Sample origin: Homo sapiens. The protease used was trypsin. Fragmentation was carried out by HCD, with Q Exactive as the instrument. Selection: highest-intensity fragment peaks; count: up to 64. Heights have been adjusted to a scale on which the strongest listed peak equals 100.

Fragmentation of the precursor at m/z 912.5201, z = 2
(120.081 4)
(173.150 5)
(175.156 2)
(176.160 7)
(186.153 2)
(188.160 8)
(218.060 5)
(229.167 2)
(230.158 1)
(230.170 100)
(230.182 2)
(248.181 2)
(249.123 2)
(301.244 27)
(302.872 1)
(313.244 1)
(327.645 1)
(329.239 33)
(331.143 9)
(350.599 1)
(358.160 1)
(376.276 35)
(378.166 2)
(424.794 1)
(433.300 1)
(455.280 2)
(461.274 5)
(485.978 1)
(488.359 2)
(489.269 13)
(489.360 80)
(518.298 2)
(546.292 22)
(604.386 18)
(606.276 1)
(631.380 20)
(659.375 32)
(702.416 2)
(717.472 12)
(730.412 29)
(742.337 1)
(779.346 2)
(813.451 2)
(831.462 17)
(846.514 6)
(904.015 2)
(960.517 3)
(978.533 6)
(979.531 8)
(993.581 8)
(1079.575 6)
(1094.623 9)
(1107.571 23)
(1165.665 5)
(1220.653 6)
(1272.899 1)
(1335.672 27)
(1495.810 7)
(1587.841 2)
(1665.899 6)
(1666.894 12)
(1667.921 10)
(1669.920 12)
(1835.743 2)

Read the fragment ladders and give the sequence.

Precursor m/z = 912.5201, charge = 2+, neutral mass = 1823.026 Da.

Starting from water plus a proton (19.018), the y series reads from the C-terminus:
y1 376.276: +357.258 = K(+229.16)
y2 489.360: +113.084 = L/I
y3 604.386: +115.026 = D
y4 717.472: +113.086 = L/I
y5 846.514: +129.042 = E
y6 993.581: +147.067 = F
y7 1094.623: +101.042 = T
y8 1165.665: +71.042 = A
y 1495.810: +330.145 = residues left unassigned
MH+ minus the last y ion: 328.22 = V with the terminal +229.16

b ladder, starting at 1.007 for a proton, read from the N-terminus:
b1 329.239: +328.232 = V with the terminal +229.16
b2 489.269: +160.030 = C(+57.02)
b3 546.292: +57.023 = G
b4 659.375: +113.083 = L/I
b5 730.412: +71.037 = A
b6 831.462: +101.050 = T
b7 978.533: +147.071 = F
b8 1107.571: +129.038 = E
b9 1220.653: +113.082 = L/I
b10 1335.672: +115.019 = D
Subtracting water and the last b ion from MH+: 470.35 = tentatively K(+229.16) + L/I, order unknown

Result: (+229.16)-VC(+57.02)GLATFEIDLK(+229.16), 1823.027 Da (calculated). The mass differences alone cannot distinguish L from I.

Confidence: 99%
Fragment matches:
Imm-F	120.081
int. C(+57.02)G	218.060
tag ion	230.170
int. TF	249.123
a1	301.244
b1	329.239
int. C(+57.02)GL	331.143
int. EID	358.160
y1	376.276
int. TFE	378.166
a2	461.274
b2	489.269
y2	489.360
a3	518.298
b3	546.292
y3	604.386
a4	631.380
b4	659.375
a5	702.416
y4	717.472
b5	730.412
b6-H2O	813.451
b6	831.462
y5	846.514
p-NH3(2+)	904.015
b7-H2O	960.517
b7	978.533
y6	993.581
a8	1079.575
y7	1094.623
b8	1107.571
y8	1165.665
b9	1220.653
b10	1335.672
y11	1495.810